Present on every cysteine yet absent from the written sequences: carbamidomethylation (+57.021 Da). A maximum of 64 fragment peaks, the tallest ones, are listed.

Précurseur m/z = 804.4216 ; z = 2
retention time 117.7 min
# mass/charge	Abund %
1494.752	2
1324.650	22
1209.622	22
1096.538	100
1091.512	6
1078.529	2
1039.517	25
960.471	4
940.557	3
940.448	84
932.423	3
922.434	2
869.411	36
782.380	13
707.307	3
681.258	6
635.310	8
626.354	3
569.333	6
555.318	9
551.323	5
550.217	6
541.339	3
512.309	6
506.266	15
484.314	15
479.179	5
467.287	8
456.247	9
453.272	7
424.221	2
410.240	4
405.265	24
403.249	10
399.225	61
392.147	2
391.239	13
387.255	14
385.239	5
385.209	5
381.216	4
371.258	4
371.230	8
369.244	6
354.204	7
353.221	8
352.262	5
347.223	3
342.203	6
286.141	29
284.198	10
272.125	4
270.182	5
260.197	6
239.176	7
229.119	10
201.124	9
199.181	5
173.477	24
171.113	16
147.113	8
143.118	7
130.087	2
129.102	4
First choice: LGLDLGVASFEDMLK
Chance of being right: 0.99
Chemical formula: C72H118N16O23S
Mass error: +0.6 ppm
Explained intensity: 74%
Cleavages seen: 14 of 14
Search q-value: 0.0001
Protein: Menaquinone reductase, molybdopterin-binding-like subunit (qrcB, Q72E84)
Location: 500-514
Order not fixed by the main ion series: none
Peaks accounted for:
m/z 147.113: y1 +K
m/z 260.197: y2 +L
m/z 391.239: y3 +M
m/z 506.266: y4 +D
m/z 635.310: y5 +E
m/z 782.380: y6 +F
m/z 869.411: y7 +S
m/z 940.448: y8 +A
m/z 1039.517: y9 +V
m/z 1096.538: y10 +G
m/z 1209.622: y11 +L
m/z 1324.650: y12 +D
m/z 1494.752: y14 +GL
m/z 171.113: b2 +LG
m/z 284.198: b3 +L
m/z 399.225: b4 +D
m/z 512.309: b5 +L
m/z 569.333: b6 +G
m/z 129.102: y1-H2O
m/z 130.087: y1-NH3
m/z 922.434: y8-H2O
m/z 1078.529: y10-H2O
m/z 381.216: b4-H2O
m/z 551.323: b6-H2O
m/z 143.118: a2
m/z 371.230: a4
m/z 484.314: a5
m/z 541.339: a6
m/z 201.124: internal LD-CO
m/z 229.119: internal LD
m/z 270.182: internal LGV
m/z 286.141: internal GLD
m/z 342.203: internal LDL
m/z 385.209: internal DLGV
m/z 392.147: internal FED
m/z 479.179: internal SFED

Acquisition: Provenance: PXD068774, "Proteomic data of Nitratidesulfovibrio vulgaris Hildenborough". The sample is from Nitratidesulfovibrio vulgaris str. Hildenborough. Recorded for this sample: strain: Hildenborough DSM 644; material: whole cell pellet; treatment: no sulfamethoxazole; dose: 0 µM; medium: hydrogen, acetate, sulfate; time: day 31, late stationary phase; extract: tryptic digest of crude extract. Digest: trypsin. Instrument and fragmentation method: Orbitrap Fusion, HCD.